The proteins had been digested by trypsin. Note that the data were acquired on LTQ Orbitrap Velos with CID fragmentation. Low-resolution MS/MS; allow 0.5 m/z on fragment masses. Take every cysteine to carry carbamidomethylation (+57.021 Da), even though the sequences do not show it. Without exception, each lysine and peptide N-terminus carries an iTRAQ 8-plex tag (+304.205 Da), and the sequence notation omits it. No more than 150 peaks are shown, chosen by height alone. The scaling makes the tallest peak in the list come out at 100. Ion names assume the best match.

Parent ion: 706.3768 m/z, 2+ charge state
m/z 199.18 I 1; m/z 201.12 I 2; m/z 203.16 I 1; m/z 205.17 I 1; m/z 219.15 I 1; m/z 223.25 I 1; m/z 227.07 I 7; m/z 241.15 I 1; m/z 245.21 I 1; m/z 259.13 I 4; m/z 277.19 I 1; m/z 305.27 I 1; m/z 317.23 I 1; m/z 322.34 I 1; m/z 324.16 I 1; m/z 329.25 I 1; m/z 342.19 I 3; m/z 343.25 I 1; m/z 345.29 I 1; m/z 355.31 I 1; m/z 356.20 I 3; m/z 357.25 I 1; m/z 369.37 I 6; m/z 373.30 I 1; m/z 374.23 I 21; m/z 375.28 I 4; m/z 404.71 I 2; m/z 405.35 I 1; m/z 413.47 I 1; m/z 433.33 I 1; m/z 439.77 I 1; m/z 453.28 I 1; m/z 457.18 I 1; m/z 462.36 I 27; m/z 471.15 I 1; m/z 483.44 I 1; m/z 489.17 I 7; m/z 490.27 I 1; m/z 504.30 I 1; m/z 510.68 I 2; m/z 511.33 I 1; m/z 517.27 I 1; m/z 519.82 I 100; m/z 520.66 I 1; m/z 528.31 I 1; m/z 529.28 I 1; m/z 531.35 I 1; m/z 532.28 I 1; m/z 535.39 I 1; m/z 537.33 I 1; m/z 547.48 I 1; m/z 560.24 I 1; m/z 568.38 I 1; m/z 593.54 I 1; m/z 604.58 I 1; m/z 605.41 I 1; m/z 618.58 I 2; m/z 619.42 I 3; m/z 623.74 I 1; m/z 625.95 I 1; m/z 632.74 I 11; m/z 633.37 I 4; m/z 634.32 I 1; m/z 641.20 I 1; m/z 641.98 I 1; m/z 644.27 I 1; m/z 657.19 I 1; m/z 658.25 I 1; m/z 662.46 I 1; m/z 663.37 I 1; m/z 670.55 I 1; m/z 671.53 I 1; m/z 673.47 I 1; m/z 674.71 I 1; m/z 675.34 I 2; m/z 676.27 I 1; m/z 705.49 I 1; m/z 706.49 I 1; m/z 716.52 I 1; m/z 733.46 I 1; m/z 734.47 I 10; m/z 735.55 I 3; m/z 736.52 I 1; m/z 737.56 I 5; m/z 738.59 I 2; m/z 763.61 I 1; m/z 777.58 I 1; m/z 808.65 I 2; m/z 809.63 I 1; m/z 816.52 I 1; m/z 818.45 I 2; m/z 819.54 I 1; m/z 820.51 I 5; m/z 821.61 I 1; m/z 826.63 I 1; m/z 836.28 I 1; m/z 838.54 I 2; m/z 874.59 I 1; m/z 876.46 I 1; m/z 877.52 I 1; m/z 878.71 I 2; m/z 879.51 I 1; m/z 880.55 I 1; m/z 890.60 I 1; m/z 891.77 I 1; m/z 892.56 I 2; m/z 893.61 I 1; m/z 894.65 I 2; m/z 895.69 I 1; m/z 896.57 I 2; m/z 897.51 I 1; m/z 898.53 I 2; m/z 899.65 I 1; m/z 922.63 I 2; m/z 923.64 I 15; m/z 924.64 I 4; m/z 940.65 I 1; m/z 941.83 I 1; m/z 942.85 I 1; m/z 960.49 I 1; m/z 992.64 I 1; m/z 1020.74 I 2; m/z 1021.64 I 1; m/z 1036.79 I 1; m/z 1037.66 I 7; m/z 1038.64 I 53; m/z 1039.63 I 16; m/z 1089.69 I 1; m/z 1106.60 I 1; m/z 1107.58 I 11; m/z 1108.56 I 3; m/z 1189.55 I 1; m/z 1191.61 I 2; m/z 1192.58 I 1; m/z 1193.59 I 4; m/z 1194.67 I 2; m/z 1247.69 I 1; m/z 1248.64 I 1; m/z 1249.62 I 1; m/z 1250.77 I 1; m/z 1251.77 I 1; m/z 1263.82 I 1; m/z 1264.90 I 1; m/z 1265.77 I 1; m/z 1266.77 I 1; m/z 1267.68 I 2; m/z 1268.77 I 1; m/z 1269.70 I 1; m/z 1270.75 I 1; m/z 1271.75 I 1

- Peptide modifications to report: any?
  Nope.

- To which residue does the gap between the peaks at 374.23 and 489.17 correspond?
  The gap is 114.94, which matches aspartate (D), residue mass 115.03.

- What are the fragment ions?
  519.82: b4++
1038.64: b4
374.23: y3
1039.63: b4 isotope
923.64: b3
632.74: b6++
489.17: y4
737.56: b1
924.64: b3 isotope
259.13: y2-H2O
375.28: y3 isotope
356.20: y3-H2O
675.34: y6
738.59: b1 isotope
490.27: y4 isotope
357.25: y3-H2O isotope
676.27: y6 isotope

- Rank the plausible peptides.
  1. KADDPEE - 0.99

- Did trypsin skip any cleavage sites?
  Yes, 1: after K1.